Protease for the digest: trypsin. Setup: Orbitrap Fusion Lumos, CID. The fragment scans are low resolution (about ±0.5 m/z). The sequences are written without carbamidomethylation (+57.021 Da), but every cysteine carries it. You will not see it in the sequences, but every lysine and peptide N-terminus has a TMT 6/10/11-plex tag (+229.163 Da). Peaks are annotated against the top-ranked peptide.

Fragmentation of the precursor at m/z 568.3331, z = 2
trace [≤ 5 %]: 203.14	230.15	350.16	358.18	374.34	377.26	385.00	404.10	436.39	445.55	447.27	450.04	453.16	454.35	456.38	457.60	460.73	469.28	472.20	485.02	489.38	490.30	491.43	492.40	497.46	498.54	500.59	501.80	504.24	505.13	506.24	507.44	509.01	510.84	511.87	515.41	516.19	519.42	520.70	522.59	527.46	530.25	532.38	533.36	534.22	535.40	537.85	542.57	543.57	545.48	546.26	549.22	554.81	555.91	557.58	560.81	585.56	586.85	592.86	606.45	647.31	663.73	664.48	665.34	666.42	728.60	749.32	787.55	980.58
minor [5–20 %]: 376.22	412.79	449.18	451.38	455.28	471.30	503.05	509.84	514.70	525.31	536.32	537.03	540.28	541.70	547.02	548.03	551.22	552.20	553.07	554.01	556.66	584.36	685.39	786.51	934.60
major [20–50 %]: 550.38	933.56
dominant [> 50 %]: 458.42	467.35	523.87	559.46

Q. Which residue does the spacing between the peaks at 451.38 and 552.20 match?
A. Gap: 100.82 | Match: threonine (T) | Residue mass: 101.05

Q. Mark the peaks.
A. y2 (203.14), y3 (350.16), y4 (451.38), y5 (552.20), y6 (665.34), b2 (358.18), b3 (471.30), b4 (584.36), b5 (685.39), b6 (786.51), b7 (933.56), y6-H2O (647.31), parent-H2O 2+ (559.46), b3 isotope (472.20), b4 isotope (585.56), b6 isotope (787.55), b7 isotope (934.60)

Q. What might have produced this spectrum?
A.
- GAILTTM[+15.9949]LA [99%]

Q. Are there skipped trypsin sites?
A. None were missed.

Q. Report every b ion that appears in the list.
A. b2, b3, b4, b5, b6 and b7.

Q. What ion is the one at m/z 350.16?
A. It is y3 at m/z 350.16: the last 3 residues (MLA), charge 1+.